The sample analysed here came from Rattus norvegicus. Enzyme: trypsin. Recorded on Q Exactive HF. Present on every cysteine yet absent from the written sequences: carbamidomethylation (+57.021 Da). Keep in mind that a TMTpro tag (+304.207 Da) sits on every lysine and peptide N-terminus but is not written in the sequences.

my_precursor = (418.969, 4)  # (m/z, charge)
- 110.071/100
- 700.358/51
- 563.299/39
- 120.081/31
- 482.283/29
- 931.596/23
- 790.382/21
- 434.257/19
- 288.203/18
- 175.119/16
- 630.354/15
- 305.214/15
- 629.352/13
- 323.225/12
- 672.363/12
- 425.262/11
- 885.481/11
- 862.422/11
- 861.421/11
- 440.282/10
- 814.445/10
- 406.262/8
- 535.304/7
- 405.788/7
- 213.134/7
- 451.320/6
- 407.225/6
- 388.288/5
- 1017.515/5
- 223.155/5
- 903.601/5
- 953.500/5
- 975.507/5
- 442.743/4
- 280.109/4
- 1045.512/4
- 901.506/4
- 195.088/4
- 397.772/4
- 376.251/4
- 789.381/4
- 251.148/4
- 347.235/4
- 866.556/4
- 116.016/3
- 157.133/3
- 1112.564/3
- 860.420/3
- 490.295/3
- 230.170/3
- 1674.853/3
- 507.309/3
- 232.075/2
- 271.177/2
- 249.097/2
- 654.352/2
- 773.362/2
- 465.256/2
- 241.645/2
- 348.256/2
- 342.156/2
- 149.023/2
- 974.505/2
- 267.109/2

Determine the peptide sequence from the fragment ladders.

The neutral mass of the precursor (m/z 418.969, 4+) is 1671.847 Da.

y series | from C-terminus | start H2O + H+ (19.018):
y1 175.119: +156.101 = R
y2 288.203: +113.084 = L/I
y3 425.262: +137.059 = H
y4 482.283: +57.021 = G
y5 629.352: +147.069 = F
y6 789.381: +160.029 = C(+57.02)
y7 860.420: +71.039 = A
Subtracting the last y ion from MH+: 812.43 = a gap (residues unknown)

b ladder from the N-terminus, baseline proton = 1.007:
b1 434.257: +433.250 = E with the terminal +304.21
b2 563.299: +129.042 = E
b3 700.358: +137.059 = H

The complement of y 860.420 lies 113.08 from b 700.358: L/I

The spectrum matches EEHLACFGHLR, whose calculated mass is 1671.848 Da. Telling L from I takes more than these masses.

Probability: 0.99
Peak labels: 110.07: immonium H; 120.08: immonium F; 175.12: y1; 195.09: internal-GH; 213.13: y3 2+; 223.16: internal-HL-CO; 232.08: internal-AC; 241.65: y4 2+; 249.10: internal-EH-H2O; 251.15: internal-HL; 267.11: internal-EH; 271.18: y2-NH3; 288.20: y2; 305.21: cleaved tag; 342.16: internal-FGH; 406.26: a1; 407.23: b4 2+; 425.26: y3; 434.26: b1; 442.74: b5 2+; 465.26: y4-NH3; 482.28: y4; 535.30: a2; 563.30: b2; 629.35: y5; 672.36: a3; 700.36: b3; 789.38: y6; 860.42: y7